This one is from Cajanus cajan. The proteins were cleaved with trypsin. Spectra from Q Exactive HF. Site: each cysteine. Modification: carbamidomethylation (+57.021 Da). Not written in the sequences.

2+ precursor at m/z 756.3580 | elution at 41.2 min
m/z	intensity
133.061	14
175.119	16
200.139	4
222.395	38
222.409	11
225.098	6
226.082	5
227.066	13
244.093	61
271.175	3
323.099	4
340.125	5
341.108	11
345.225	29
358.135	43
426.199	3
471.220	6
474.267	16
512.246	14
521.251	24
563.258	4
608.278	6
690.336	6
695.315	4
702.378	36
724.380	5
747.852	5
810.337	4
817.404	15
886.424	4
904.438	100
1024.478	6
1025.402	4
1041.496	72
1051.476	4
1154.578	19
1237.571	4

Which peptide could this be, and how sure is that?
1) DQNLHSDVEEGIR	99%

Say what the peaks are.
- 175.119: y1
- 225.098: internal HS
- 226.082: b2-H2O
- 227.066: b2-NH3
- 244.093: b2
- 271.175: y2-NH3
- 340.125: b3-H2O
- 341.108: b3-NH3
- 345.225: y3
- 358.135: b3
- 471.220: b4
- 474.267: y4
- 512.246: y9-H2O^2
- 521.251: y9^2
- 608.278: b5
- 690.336: y12-NH3^2
- 695.315: b6
- 702.378: y6
- 810.337: b7
- 817.404: y7
- 886.424: y8-H2O
- 904.438: y8
- 1024.478: y9-NH3
- 1041.496: y9
- 1154.578: y10